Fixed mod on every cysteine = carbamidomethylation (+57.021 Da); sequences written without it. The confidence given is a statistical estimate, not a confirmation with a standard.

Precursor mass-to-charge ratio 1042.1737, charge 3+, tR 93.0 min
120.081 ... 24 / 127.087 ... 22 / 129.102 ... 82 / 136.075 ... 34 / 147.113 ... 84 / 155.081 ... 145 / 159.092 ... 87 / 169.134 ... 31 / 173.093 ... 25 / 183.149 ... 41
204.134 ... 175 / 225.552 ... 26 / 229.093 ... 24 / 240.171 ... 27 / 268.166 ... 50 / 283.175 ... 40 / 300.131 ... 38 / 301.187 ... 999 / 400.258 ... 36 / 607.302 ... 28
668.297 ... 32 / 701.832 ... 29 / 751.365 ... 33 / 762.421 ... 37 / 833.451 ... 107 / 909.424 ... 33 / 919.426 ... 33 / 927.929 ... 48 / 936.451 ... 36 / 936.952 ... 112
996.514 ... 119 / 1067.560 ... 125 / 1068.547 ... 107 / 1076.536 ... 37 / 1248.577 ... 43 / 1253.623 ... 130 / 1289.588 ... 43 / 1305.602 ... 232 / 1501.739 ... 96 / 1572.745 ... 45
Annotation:
147.113,y1
204.134,y2
301.187,y3
400.258,y4
762.421,y7
833.451,y8
996.514,y9
1067.560,y10
1253.623,y11
155.081,b2
268.166,b3
1076.536,b10
1305.602,b12
701.832,b13^2
1501.739,b14
751.365,b14^2
1572.745,b15
936.451,b18^2
1289.588,b24^2
129.102,y1-H2O
283.175,y3-H2O
607.302,b6-NH3
927.929,b18-NH3^2
127.087,a2
240.171,a3
173.093,internal AT
229.093,internal NN
300.131,internal ANN
120.081,Imm-F
136.075,Imm-Y
159.092,Imm-W
Suggested sequence: GPIENLSDHINDPVANNAWAYATNFVPGK
Estimated probability: 99%
Mods: none; Formula: C140H206N38O44; Monoisotopic mass: 3123.5050 Da; Error: -1.8 ppm; Explained intensity: 87%; Bond coverage: 17 of 28

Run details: In terms of species, the sample is from Solanum lycopersicum. Sample details: strain: Micro-Tom; material: stamens from 10 mm floral buds. The enzyme used for digestion was trypsin. Tandem mass spectra were obtained on Q Exactive.